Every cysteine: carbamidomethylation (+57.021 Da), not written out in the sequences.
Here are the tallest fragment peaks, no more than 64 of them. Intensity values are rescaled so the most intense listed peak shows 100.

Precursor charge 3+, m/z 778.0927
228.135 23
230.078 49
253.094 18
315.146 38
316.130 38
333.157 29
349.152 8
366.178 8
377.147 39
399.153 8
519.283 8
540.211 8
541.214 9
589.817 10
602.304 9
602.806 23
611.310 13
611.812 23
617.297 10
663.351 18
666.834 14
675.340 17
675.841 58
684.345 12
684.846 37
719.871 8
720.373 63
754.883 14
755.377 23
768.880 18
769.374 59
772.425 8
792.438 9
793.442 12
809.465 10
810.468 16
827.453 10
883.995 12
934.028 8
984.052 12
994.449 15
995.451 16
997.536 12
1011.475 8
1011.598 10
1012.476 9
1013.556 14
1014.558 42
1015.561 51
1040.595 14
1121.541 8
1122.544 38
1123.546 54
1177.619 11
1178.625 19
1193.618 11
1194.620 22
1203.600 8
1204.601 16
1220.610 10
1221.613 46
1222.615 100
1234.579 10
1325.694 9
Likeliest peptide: not identified
Neutral mass: 2331.256 Da

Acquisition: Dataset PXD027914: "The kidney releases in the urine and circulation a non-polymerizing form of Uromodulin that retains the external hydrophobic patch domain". Source organism: Homo sapiens. Experimental condition: method: Orbitrap Fusion Lumos, chymotrypsin digest, EThcD. The enzyme used for digestion was chymotrypsin. Frag. method: HCD.